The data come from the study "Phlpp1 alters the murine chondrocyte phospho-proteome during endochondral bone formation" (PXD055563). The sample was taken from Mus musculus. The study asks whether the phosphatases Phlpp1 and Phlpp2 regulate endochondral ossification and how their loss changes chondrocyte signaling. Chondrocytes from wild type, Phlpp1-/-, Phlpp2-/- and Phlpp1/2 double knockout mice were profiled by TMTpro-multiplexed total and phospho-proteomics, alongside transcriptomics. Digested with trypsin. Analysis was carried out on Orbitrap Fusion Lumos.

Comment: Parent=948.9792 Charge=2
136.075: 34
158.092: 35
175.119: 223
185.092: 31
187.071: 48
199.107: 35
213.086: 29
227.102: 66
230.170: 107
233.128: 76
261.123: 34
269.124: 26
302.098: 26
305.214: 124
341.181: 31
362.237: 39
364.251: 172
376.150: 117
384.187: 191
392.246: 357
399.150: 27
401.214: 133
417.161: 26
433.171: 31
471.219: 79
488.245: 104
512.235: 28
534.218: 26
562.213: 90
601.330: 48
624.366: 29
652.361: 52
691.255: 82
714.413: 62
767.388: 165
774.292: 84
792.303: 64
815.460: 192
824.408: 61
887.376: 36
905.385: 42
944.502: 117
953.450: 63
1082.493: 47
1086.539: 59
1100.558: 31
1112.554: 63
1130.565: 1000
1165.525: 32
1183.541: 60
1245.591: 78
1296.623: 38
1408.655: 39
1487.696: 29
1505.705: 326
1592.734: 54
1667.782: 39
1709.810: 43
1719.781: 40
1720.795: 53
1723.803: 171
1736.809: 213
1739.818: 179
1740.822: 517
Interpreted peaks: 136.08 = imm(Y) | 158.09 = y1-NH3 | 175.12 = y1 | 185.09 = int. SP | 187.07 = int. GE | 199.11 = int. PE-CO | 227.10 = int. PE | 233.13 = int. PY-CO | 261.12 = int. PY | 302.10 = int. DGE | 305.21 = cleaved tag | 364.25 = a1 | 376.15 = int. PYD | 384.19 = y3-NH3 | 392.25 = b1 | 401.21 = y3 | 417.16 = int. GEET | 433.17 = int. PYDG | 471.22 = y4-NH3 | 488.25 = y4 | 562.21 = int. PYDGE | 601.33 = y5 | 624.37 = a3 | 652.36 = b3 | 691.26 = int. PYDGEE | 714.41 = y6 | 767.39 = b4 | 815.46 = y7 | 824.41 = b5 | 944.50 = y8 | 953.45 = b6 | 1082.49 = b7 | 1112.55 = y10-H2O | 1130.57 = y10 | 1165.53 = b8-H2O | 1183.54 = b8 | 1245.59 = y11 | 1296.62 = b9 | 1408.66 = y12 | 1487.70 = y13-H2O | 1505.71 = y13
Top hit: [TMTpro]-SPYDGEETLLSPER - high
Molecular formula: C76[13C]7H130N18[15N]2O30
Theoretical neutral mass: 1895.9437 Da
Precursor mass error: +0.1 ppm
Matched intensity: 70%
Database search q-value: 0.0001
Observed mass: 1895.944 Da
Order taken from the database: P12-E13